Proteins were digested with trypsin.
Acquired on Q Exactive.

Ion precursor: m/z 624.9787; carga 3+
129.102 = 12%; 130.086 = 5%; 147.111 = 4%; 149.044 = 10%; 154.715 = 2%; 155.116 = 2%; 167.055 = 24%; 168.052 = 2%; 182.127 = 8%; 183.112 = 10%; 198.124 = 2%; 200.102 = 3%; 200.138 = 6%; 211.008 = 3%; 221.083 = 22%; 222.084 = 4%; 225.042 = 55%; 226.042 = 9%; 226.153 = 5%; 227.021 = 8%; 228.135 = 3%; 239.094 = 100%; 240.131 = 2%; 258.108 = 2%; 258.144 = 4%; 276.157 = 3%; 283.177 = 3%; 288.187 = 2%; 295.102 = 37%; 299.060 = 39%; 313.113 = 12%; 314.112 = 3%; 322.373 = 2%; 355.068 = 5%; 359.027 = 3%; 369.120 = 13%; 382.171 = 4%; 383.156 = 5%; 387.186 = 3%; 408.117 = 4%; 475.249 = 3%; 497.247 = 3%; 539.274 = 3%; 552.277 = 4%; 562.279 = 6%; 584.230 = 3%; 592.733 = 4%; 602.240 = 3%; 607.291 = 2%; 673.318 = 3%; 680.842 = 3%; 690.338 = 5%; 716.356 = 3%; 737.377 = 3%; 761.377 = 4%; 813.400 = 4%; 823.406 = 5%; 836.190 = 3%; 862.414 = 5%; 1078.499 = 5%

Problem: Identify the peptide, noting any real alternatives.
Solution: {"QVGDLGPKDTTAQSAQEK": "secure"}

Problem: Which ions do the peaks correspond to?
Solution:
ion	m/z
y1	147.111
y2	276.157
y4	475.249
y5	562.279
y6	690.338
y7	761.377
y8	862.414
y10	1078.499
y13++	680.842
y14++	737.377
y16++	823.406
b2	228.135
y1-H2O	129.102
y1-NH3	130.086
y2-H2O	258.144
y3-NH3	387.186
y6-NH3	673.318
b4-H2O	382.171
b4-NH3	383.156
b6-H2O	552.277
b10-H2O++	497.247
a2	200.138

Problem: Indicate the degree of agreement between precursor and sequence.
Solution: -4.4 ppm, based on a calculated m/z of 624.9814.

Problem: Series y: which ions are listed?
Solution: y1, y2, y4, y5, y6, y7, y8, y10, y13, y14 and y16.